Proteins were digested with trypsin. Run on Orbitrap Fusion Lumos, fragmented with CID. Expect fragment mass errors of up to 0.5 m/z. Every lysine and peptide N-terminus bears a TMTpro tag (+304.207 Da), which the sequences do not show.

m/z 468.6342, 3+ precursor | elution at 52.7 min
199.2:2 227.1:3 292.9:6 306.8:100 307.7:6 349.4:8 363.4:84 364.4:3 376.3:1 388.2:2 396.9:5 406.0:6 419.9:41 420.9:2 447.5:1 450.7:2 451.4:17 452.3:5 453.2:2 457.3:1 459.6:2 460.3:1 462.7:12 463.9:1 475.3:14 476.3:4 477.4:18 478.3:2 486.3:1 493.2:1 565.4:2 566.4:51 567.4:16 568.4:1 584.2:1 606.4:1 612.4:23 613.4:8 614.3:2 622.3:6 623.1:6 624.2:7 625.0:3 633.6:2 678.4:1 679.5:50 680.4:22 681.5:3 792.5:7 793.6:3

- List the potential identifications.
  1. AVHILDK, firm

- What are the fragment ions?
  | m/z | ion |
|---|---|
| 306.8 | b3^2 |
| 363.4 | b4^2 |
| 396.9 | y4^2 |
| 419.9 | b5^2 |
| 451.4 | y1 |
| 452.3 | y1+i |
| 462.7 | prec-H2O^3 |
| 475.3 | b2 |
| 476.3 | b2+i |
| 477.4 | b6^2 |
| 566.4 | y2 |
| 567.4 | y2+i |
| 612.4 | b3 |
| 613.4 | b3+i |
| 679.5 | y3 |
| 680.4 | y3+i |
| 792.5 | y4 |
| 793.6 | y4+i |